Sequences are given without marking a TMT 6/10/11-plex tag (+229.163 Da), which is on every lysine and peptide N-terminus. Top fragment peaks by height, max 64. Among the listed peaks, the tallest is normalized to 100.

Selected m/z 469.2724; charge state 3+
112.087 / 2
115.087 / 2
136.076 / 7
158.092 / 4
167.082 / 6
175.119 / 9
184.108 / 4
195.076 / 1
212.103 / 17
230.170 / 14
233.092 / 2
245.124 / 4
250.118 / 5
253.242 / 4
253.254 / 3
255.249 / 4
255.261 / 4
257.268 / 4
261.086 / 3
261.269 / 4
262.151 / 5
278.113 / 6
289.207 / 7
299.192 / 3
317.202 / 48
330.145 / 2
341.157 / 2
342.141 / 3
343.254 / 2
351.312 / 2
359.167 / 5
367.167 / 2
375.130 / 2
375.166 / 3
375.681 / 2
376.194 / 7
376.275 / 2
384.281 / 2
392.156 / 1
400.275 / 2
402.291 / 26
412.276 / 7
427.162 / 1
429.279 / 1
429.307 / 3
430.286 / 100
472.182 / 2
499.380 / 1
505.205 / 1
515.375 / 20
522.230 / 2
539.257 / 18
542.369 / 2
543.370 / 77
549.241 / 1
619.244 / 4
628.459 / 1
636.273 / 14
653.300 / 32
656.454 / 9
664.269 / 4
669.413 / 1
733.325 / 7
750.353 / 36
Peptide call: SLLLPNYNSR [0.99]
Modified residues: only the fixed ones
Formula: C60[13C]4H105N16[15N]O18
Precursor error: +1.8 ppm
Explained intensity: 86%
Cleavages seen: 9 of 9
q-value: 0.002
Termini: one end was not made by the enzyme
Order not fixed by the main ion series: none
Peak identities:
112.087 / 2 R-NH3 immonium
115.087 / 2 ?
136.076 / 7 Y immonium
158.092 / 4 y(1)-NH3+
167.082 / 6 ?
175.119 / 9 y(1)+
184.108 / 4 int PN-CO
195.076 / 1 ?
212.103 / 17 int PN
230.170 / 14 intact tag
233.092 / 2 ?
245.124 / 4 y(2)-NH3+
250.118 / 5 int NY-CO
253.242 / 4 ?
253.254 / 3 ?
255.249 / 4 ?
255.261 / 4 ?
257.268 / 4 ?
261.086 / 3 ?
261.269 / 4 ?
262.151 / 5 y(2)+
278.113 / 6 int NY
289.207 / 7 a(1)+
299.192 / 3 ?
317.202 / 48 b(1)+
330.145 / 2 ?
341.157 / 2 ?
342.141 / 3 ?
343.254 / 2 ?
351.312 / 2 ?
359.167 / 5 y(3)-NH3+
367.167 / 2 y(6)-NH3++
375.130 / 2 ?
375.166 / 3 int PNY
375.681 / 2 y(6)++
376.194 / 7 y(3)+
376.275 / 2 ?
384.281 / 2 ?
392.156 / 1 int NYN
400.275 / 2 ?
402.291 / 26 a(2)+
412.276 / 7 b(2)-H2O+
427.162 / 1 ?
429.279 / 1 ?
429.307 / 3 ?
430.286 / 100 b(2)+
472.182 / 2 ?
499.380 / 1 ?
505.205 / 1 ?
515.375 / 20 a(3)+
522.230 / 2 y(4)-NH3+
539.257 / 18 y(4)+
542.369 / 2 ?
543.370 / 77 b(3)+
549.241 / 1 ?
619.244 / 4 ?
628.459 / 1 a(4)+
636.273 / 14 y(5)-NH3+
653.300 / 32 y(5)+
656.454 / 9 b(4)+
664.269 / 4 ?
669.413 / 1 ?
733.325 / 7 y(6)-NH3+
750.353 / 36 y(6)+

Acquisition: The sample is from Lathyrus oleraceus subsp. oleraceus. Conditions of this sample: material: seed protein isolate. Protease used: trypsin. Instrument = Q Exactive.